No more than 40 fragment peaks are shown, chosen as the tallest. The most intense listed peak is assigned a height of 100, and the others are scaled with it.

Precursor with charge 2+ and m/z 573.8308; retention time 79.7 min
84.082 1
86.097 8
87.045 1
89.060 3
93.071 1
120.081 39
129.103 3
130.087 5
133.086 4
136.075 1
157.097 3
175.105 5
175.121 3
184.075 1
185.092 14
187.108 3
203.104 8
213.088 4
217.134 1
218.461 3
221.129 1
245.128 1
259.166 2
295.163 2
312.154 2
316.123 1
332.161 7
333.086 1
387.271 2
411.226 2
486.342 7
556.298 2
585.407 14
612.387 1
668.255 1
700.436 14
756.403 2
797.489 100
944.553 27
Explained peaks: 86.10 [Imm-L/I], 120.08 [Imm-F], 175.11 [a2], 175.12 [y1], 185.09 [b2-H2O], 203.10 [b2], 213.09 [internal PD], 217.13 [internal FP-CO], 245.13 [internal FP], 312.15 [internal PDV], 332.16 [b3-H2O], 387.27 [y3], 411.23 [internal PDVV], 486.34 [y4], 585.41 [y5], 700.44 [y6], 797.49 [y7], 944.55 [y8]
Possible sequences: {"TTFPDVVLVR": "99%"}
Theoretical neutral mass: 1145.6445 Da; Precursor error: +2.3 ppm; Backbone bonds with an ion: 7 of 9; Source protein: N-acetylaspartylglutamate synthase A (RIMKLA, Q8IXN7); Residues: 64-73

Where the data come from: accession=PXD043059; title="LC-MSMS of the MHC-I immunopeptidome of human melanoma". Sample: Homo sapiens. Conditions of this sample: extract: MHC class I immunoprecipitated peptides. No protease digestion was performed before the peptides were measured. MS instrument: orbitrap.